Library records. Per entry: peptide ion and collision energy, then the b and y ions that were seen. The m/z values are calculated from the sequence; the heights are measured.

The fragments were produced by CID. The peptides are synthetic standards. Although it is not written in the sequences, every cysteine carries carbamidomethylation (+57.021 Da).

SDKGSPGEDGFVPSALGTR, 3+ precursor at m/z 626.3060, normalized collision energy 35
[203.066, 6] <b2+>
[238.111, 40] <b5++>
[259.158, 20] <y5++>
[276.167, 48] <y2+>
[315.148, 25] <b7++>
[331.161, 93] <b3+>
[333.188, 332] <y3+>
[351.201, 3232] <y7++>
[379.669, 17] <b8++>
[388.183, 47] <b4+>
[400.735, 899] <y8++>
[437.183, 83] <b9++>
[446.272, 290] <y4+>
[465.694, 112] <b10++>
[474.269, 106] <y9++>
[475.215, 602] <b5+>
[502.780, 94] <y10++>
[517.309, 345] <y5+>
[539.228, 1332] <b11++>
[560.293, 147] <y11++>
[572.267, 77] <b6+>
[588.762, 10000] <b12++>
[604.341, 593] <y6+>
[629.289, 9] <b7+>
[637.288, 53] <b13++>
[653.325, 44] <y13++>
[680.804, 98] <b14++>
[701.394, 8169] <y7+>
[716.323, 317] <b15++>
[745.368, 46] <y15++>
[758.332, 264] <b8+>
[772.865, 619] <b16++>
[773.878, 148] <y16++>
[800.462, 804] <y8+>
[801.376, 332] <b17++>
[837.926, 115] <y17++>
[851.900, 83] <b18++>
[873.358, 120] <b9+>
[895.439, 38] <y18++>
[930.380, 166] <b10+>
[947.531, 98] <y9+>
[1004.552, 62] <y10+>
[1077.448, 554] <b11+>
[1119.579, 22] <y11+>
[1176.517, 1276] <b12+>

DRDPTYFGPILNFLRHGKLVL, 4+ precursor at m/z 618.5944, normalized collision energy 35
[222.815, 24] <y6+++>
[231.170, 10] <y2+>
[242.611, 6] <b4++>
[265.189, 6] <y5++>
[272.135, 41] <b2+>
[274.848, 4] <y7+++>
[293.135, 54] <b5++>
[312.543, 22] <y8+++>
[333.719, 18] <y6++>
[344.254, 42] <y3+>
[374.667, 127] <b6++>
[387.162, 183] <b3+>
[411.769, 41] <y7++>
[437.275, 28] <y11+++>
[448.201, 896] <b7++>
[468.311, 1401] <y8++>
[472.349, 16] <y4+>
[474.970, 30] <y12+++>
[476.712, 1037] <b8++>
[484.215, 91] <b4+>
[525.238, 155] <b9++>
[526.328, 81] <y14+++>
[529.371, 88] <y5+>
[541.845, 124] <y9++>
[575.351, 1387] <y15+++>
[581.780, 292] <b10++>
[585.263, 1019] <b5+>
[598.867, 940] <y10++>
[629.705, 354] <y16+++>
[638.322, 133] <b11++>
[648.336, 72] <b16+++>
[655.409, 840] <y11++>
[663.388, 6] <y17+++>
[666.430, 141] <y6+>
[667.343, 48] <b17+++>
[695.344, 460] <b12++>
[711.951, 711] <y12++>
[747.736, 71] <b19+++>
[748.326, 2837] <b6+>
[760.477, 10000] <y13++>
[768.878, 40] <b13++>
[786.114, 13] <y20+++>
[788.988, 9224] <y14++>
[822.531, 38] <y7+>
[825.420, 45] <b14++>
[862.522, 4055] <y15++>
[895.394, 1196] <b7+>
[903.470, 22] <b15++>
[935.615, 37] <y8+>
[944.054, 605] <y16++>
[952.416, 1401] <b8+>
[994.578, 12] <y17++>
[1000.510, 2] <b17++>
[1049.469, 9] <b9+>
[1082.683, 5] <y9+>
[1162.553, 34] <b10+>
[1196.726, 5] <y10+>
[1275.637, 1] <b11+>
[1309.810, 2] <y11+>
[1576.969, 1] <y14+>

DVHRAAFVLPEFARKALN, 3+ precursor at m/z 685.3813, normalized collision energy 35
[215.103, 44] <b2+>
[223.142, 15] <y4++>
[246.145, 200] <y2+>
[254.635, 138] <b4++>
[290.154, 292] <b5++>
[301.193, 87] <y5++>
[317.182, 149] <y3+>
[325.672, 846] <b6++>
[336.711, 38] <y6++>
[352.162, 153] <b3+>
[399.206, 4102] <b7++>
[445.277, 339] <y4+>
[474.767, 114] <y8++>
[505.283, 3503] <b9++>
[508.263, 355] <b4+>
[553.809, 312] <b10++>
[579.300, 565] <b5+>
[579.835, 1938] <y10++>
[601.378, 698] <y5+>
[618.330, 778] <b11++>
[629.369, 453] <y11++>
[650.337, 1884] <b6+>
[672.415, 911] <y6+>
[691.864, 208] <b12++>
[727.383, 191] <b13++>
[738.422, 148] <y13++>
[797.405, 4009] <b7+>
[805.434, 1025] <b14++>
[819.484, 1929] <y7+>
[851.991, 102] <y15++>
[869.481, 2859] <b15++>
[896.474, 8384] <b8+>
[905.000, 3115] <b16++>
[920.521, 339] <y16++>
[948.526, 1207] <y8+>
[961.542, 1746] <b17++>
[1009.558, 10000] <b9+>
[1045.579, 9893] <y9+>
[1106.611, 14] <b10+>
[1158.663, 608] <y10+>
[1235.653, 381] <b11+>
[1257.731, 65] <y11+>
[1382.722, 14] <b12+>
[1404.800, 14] <y12+>
[1453.759, 6] <b13+>
[1609.860, 2] <b14+>

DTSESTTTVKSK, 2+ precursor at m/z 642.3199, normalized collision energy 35
[217.082, 1272] <b2+>
[234.145, 1942] <y2+>
[304.114, 598] <b3+>
[332.205, 235] <y6++>
[362.240, 1105] <y3+>
[426.245, 126] <y8++>
[433.157, 143] <b4+>
[461.308, 858] <y4+>
[490.767, 2727] <y9++>
[520.189, 851] <b5+>
[525.751, 2352] <b10++>
[534.283, 7329] <y10++>
[562.356, 1919] <y5+>
[584.806, 10000] <y11++>
[663.404, 1505] <y6+>
[722.284, 851] <b7+>
[764.451, 2832] <y7+>
[823.332, 140] <b8+>
[851.483, 5059] <y8+>
[922.400, 663] <b9+>
[980.526, 1444] <y9+>
[1050.495, 2644] <b10+>
[1067.558, 2472] <y10+>
[1137.527, 524] <b11+>

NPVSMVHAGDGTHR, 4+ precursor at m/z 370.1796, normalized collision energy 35
[138.413, 8] <y3+++>
[156.593, 494] <y2++>
[175.119, 453] <y1+>
[207.116, 166] <y3++>
[212.103, 881] <b2+>
[235.627, 3818] <y4++>
[238.449, 43] <y7+++>
[284.135, 1578] <y8+++>
[293.141, 542] <y5++>
[311.171, 1042] <b3+>
[312.178, 1176] <y2+>
[317.158, 9897] <y9+++>
[321.651, 667] <y6++>
[357.170, 4355] <y7++>
[360.838, 2461] <y10+++>
[383.189, 197] <b7++>
[389.849, 8936] <y11+++>
[398.203, 228] <b4+>
[413.226, 225] <y3+>
[418.708, 124] <b8++>
[422.872, 10000] <y12+++>
[425.699, 1163] <y8++>
[435.200, 1316] <b13+++>
[447.219, 40] <b9++>
[455.223, 6953] <y13+++>
[470.247, 162] <y4+>
[475.234, 1323] <y9++>
[504.732, 1755] <b10++>
[529.244, 69] <b5+>
[533.243, 91] <b11++>
[540.754, 1428] <y10++>
[583.767, 70] <b12++>
[584.270, 2157] <y11++>
[585.274, 426] <y5+>
[628.312, 80] <b6+>
[633.804, 121] <y12++>
[642.295, 86] <y6+>
[652.296, 19] <b13++>
[682.330, 10] <y13++>
[713.333, 78] <y7+>
[765.371, 6] <b7+>
[836.408, 6] <b8+>
[850.391, 3] <y8+>

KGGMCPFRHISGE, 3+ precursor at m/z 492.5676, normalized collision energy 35
[148.060, 809] <y1+>
[186.124, 45] <b2+>
[205.082, 1599] <y2+>
[243.145, 37] <b3+>
[267.612, 59] <b5++>
[292.114, 1553] <y3+>
[316.138, 35] <b6++>
[349.683, 80] <y6++>
[374.186, 263] <b4+>
[405.198, 703] <y4+>
[423.217, 57] <y7++>
[467.723, 469] <b8++>
[471.743, 1202] <y8++>
[534.216, 420] <b5+>
[536.252, 1993] <b9++>
[542.257, 530] <y5+>
[551.759, 790] <y9++>
[592.794, 4749] <b10++>
[617.279, 243] <y10++>
[631.269, 94] <b6+>
[636.310, 4954] <b11++>
[645.790, 1448] <y11++>
[664.821, 4126] <b12++>
[674.300, 10000] <y12++>
[698.358, 533] <y6+>
[778.337, 64] <b7+>
[845.426, 98] <y7+>
[934.439, 53] <b8+>
[942.479, 721] <y8+>
[1071.498, 29] <b9+>
[1102.510, 45] <y9+>
[1184.582, 1] <b10+>

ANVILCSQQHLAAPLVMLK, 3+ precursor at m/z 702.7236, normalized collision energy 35
[260.197, 38] <y2+>
[285.156, 923] <b3+>
[302.199, 28] <y5++>
[350.725, 86] <y6++>
[386.243, 39] <y7++>
[391.237, 140] <y3+>
[398.240, 807] <b4+>
[478.304, 44] <y9++>
[490.306, 123] <y4+>
[511.324, 574] <b5+>
[546.834, 284] <y10++>
[576.285, 203] <b10++>
[603.390, 237] <y5+>
[610.863, 170] <y11++>
[632.827, 309] <b11++>
[668.346, 1082] <b12++>
[671.354, 378] <b6+>
[674.892, 1136] <y12++>
[718.408, 757] <y13++>
[752.390, 77] <b14++>
[758.387, 136] <b7+>
[771.480, 1615] <y7+>
[798.423, 5327] <y14++>
[808.932, 114] <b15++>
[842.517, 302] <y8+>
[854.966, 10000] <y15++>
[858.467, 204] <b16++>
[886.445, 130] <b8+>
[911.508, 9438] <y16++>
[923.987, 178] <b17++>
[955.601, 119] <y9+>
[961.042, 9844] <y17++>
[980.529, 204] <b18++>
[1014.504, 69] <b9+>
[1018.063, 74] <y18++>
[1092.660, 65] <y10+>
[1151.563, 31] <b10+>
[1220.718, 8] <y11+>
[1335.684, 7] <b12+>
[1406.721, 33] <b13+>
[1616.858, 3] <b15+>